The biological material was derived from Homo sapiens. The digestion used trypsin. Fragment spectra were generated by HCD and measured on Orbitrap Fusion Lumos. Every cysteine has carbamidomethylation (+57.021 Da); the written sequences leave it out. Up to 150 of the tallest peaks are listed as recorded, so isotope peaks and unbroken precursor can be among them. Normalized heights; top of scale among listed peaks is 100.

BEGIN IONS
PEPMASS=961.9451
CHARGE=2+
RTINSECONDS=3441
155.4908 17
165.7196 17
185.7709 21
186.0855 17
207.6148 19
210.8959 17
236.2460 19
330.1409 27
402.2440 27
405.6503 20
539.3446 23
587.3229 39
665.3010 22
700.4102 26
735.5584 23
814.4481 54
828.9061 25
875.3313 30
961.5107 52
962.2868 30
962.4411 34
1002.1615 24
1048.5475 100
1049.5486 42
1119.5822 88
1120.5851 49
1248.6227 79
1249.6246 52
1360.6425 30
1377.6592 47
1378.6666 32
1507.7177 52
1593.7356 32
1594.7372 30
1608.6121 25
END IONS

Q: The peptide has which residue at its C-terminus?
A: That is arginine (R).

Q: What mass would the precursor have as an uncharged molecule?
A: Evaluating 2 × (m/z − 1.00728) gives 1921.876 Da.

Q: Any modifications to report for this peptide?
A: No reportable modification.

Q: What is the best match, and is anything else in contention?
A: SGGQSEEEASFNLNAINR
Probability: 0.99
Also possible: none close

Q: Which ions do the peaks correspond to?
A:
402.2440 → y3 +INR
587.3229 → y5 +NA
700.4102 → y6 +L
814.4481 → y7 +N
1048.5475 → y9 +SF
1119.5822 → y10 +A
1248.6227 → y11 +E
1377.6592 → y12 +E
1593.7356 → y14 +SE
330.1409 → b4
875.3313 → b9
1360.6425 → y12-17
186.0855 → internal GQ
1049.5486 → y9 13C
1120.5851 → y10 13C
1249.6246 → y11 13C
1378.6666 → y12 13C
1594.7372 → y14 13C

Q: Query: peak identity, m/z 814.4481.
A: The peak at m/z 814.4481 is assigned to y7, which represents the last 7 residues (NLNAINR), charge 1+.

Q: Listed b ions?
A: b4 and b9.